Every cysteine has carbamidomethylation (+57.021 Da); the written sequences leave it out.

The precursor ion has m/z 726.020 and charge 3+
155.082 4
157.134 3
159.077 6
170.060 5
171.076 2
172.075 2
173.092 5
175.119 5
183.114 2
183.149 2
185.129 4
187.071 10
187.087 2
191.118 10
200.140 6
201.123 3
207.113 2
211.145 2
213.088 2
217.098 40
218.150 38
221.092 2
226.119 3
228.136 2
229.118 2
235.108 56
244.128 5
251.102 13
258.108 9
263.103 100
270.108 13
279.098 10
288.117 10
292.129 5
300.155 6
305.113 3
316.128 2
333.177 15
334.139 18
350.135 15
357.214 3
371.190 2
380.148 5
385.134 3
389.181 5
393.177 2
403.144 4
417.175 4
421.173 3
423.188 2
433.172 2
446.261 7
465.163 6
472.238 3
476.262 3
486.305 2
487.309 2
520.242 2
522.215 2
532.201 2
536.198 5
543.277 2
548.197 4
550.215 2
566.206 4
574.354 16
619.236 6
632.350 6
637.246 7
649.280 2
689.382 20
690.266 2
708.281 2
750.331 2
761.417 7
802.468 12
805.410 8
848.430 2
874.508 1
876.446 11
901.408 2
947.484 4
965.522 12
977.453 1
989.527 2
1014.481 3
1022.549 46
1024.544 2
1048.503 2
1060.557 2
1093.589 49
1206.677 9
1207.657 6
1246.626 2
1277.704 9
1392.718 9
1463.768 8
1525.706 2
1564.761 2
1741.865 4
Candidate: FDATDYADALAGYIDKIDAK, probability 99%
Molecular formula: C98H146N22O34 | Monoisotopic mass: 2175.0372 Da | Explained intensity: 74% | Cleavages seen: 16 of 19 | Order not fixed by the main ion series: F1-D2, A7-D8, A19-K20
What each peak is: 155.082 (internal AT-H2O), 157.134 (internal AL-CO), 159.077 (internal DA-CO), 173.092 (internal AT), 185.129 (internal AL), 187.071 (internal DA), 200.140 (y2-H2O), 201.123 (y2-NH3), 218.150 (y2), 221.092 (internal GY), 229.118 (internal ID), 235.108 (a2), 244.128 (internal DK), 251.102 (internal DY-CO), 258.108 (internal ADA), 263.103 (b2), 270.108 (internal DAT-H2O), 279.098 (internal DY), 288.117 (internal DAT), 292.129 (internal AGY), 300.155 (internal DAL), 316.128 (b3-H2O), 333.177 (y3), 334.139 (b3), 350.135 (internal DYA), 357.214 (internal IDK), 371.190 (internal ADAL), 380.148 (internal TDY), 403.144 (internal DATD), 417.175 (b4-H2O), 421.173 (internal YADA), 446.261 (y4), 465.163 (internal DYAD), 472.238 (internal DKID), 522.215 (a5), 532.201 (b5-H2O), 550.215 (b5), 574.354 (y5), 689.382 (y6), 802.468 (y7), 805.410 (y15-NH3++), 965.522 (y8), 1022.549 (y9), 1093.589 (y10), 1206.677 (y11), 1277.704 (y12), 1463.768 (y14), 1741.865 (y16)

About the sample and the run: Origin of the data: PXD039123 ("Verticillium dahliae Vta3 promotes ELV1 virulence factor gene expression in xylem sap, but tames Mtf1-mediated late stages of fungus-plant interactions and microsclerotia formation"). The sample under study is from Verticillium dahliae JR2. Cleaved with trypsin. Measured on Q Exactive HF. Where isotope peaks gave a fragment's charge, it was converted to its singly charged m/z.